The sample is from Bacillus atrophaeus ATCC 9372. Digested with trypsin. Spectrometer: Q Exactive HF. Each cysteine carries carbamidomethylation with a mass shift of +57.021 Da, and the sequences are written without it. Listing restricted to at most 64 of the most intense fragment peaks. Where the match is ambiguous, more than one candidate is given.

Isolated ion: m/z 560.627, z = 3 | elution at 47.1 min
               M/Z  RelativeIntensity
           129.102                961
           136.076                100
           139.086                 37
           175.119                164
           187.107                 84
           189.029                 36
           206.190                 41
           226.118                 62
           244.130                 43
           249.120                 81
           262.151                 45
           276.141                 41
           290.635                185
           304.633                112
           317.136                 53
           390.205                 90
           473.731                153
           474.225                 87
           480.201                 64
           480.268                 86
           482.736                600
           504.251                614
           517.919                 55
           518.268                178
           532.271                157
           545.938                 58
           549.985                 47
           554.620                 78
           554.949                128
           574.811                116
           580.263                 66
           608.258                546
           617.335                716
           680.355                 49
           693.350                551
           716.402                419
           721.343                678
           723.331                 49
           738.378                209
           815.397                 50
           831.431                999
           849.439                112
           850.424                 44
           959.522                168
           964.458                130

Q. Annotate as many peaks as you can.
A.
* 175.12 = y1
* 262.15 = y2
* 390.21 = y3
* 504.25 = y4
* 617.34 = y5
* 716.40 = y6
* 831.43 = y7
* 959.52 = y8
* 480.27 = y8++
* 317.14 = b2
* 480.20 = b3
* 608.26 = b4
* 304.63 = b4++
* 721.34 = b5
* 849.44 = b6
* 964.46 = b7
* 482.74 = b7++
* 532.27 = b8++
* 473.73 = b7-H2O++
* 474.23 = b7-NH3++
* 580.26 = a4
* 693.35 = a5
* 554.62 = precursor-H2O+++
* 554.95 = precursor-NH3+++
* 244.13 = int KD
* 136.08 = imm. Y

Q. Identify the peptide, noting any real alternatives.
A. CRYQIKDVINQSR
Estimated probability: 0.99

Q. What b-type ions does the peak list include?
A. b2, b3, b4, b5, b6, b7 and b8.